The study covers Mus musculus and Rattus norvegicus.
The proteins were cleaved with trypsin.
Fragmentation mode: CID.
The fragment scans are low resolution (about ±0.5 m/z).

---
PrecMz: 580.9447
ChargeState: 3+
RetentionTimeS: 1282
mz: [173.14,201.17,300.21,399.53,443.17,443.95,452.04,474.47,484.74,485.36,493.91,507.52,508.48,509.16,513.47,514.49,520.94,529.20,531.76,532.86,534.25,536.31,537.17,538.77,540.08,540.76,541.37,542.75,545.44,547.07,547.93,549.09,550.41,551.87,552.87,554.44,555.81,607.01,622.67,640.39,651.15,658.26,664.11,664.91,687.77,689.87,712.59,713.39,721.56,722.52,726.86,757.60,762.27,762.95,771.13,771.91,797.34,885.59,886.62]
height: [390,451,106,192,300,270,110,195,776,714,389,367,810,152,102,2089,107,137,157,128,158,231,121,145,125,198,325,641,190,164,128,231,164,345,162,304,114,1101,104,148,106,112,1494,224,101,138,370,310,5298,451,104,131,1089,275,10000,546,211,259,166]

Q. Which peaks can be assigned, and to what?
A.
ion	m/z
y7	797.34
y9(2+) +TD	507.52
y10(2+) +A	542.75
y12(2+) +GA	607.01
y13(2+) +N	664.11
y14(2+) +D	721.56
y15(2+) +V	771.13
y15(3+)	514.49
b2 +SL	201.17
b11(2+)	541.37
y15-H2O(3+)	508.48
a2	173.14
y15-H2O(2+) or y15-NH3(2+)	762.27

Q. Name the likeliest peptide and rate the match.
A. {"SLVDNGAATDHADKNGR": 0.99}